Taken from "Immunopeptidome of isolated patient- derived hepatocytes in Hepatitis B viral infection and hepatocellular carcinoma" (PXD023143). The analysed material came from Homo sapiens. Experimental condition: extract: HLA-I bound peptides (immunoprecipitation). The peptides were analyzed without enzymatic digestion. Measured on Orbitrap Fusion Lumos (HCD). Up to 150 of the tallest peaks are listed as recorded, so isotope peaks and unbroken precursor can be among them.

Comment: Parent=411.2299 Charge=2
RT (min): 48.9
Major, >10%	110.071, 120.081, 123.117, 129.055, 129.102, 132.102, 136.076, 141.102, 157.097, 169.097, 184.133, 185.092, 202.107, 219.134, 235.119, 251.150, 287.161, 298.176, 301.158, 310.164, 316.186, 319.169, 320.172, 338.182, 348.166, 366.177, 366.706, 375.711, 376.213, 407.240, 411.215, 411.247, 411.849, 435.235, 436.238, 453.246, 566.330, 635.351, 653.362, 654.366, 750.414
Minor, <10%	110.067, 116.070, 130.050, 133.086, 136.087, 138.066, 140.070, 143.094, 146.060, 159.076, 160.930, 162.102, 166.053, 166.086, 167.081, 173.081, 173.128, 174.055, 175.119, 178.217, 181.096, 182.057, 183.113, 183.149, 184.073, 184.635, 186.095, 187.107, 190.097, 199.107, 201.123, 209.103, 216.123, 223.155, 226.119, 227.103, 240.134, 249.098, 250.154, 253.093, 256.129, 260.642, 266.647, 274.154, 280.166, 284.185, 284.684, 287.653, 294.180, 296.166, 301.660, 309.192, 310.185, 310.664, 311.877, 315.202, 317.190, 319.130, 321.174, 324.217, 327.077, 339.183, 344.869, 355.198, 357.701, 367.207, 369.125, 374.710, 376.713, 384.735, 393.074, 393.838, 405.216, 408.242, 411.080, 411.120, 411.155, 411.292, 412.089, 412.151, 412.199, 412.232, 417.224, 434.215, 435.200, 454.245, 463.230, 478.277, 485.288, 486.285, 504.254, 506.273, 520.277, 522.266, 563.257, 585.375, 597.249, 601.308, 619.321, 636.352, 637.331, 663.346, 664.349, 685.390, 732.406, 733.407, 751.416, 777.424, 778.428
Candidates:
  APSLHPSL (0.99)
Elemental formula: C37H60N10O11
Monoisotopic mass: 820.4443 Da
Bonds covered: 7 of 7
Species: Homo sapiens
Observed mass: 820.445 Da
Fragment annotation: 110.071: imm. H, 132.102: y1, 141.102: a2, 157.097: internal PS-CO, 167.081: internal PS-H2O, 169.097: b2, 185.092: internal PS, 186.095: internal PS iso1, 201.123: y2-H2O, 219.134: y2, 223.155: internal LH-CO, 235.119: internal HP, 251.150: internal LH, 256.129: b3, 298.176: y3-H2O, 316.186: y3, 317.190: y3 iso1, 320.172: internal SLH-H2O, 321.174: internal SLH-H2O iso1, 338.182: internal SLH, 339.183: internal SLH iso1, 366.706: y7-H2O++, 367.207: y7-H2O++ iso1, 375.711: y7++, 376.213: y7++ iso1, 376.713: y7++ iso2, 435.235: y4-H2O, 436.238: y4-H2O iso1, 453.246: y4, 454.245: y4 iso1, 478.277: a5, 506.273: b5, 566.330: y5, 619.321: internal PSLHPS, 635.351: y6-H2O, 636.352: y6-H2O iso1, 653.362: y6, 654.366: y6 iso1, 732.406: y7-H2O, 750.414: y7, 751.416: y7 iso1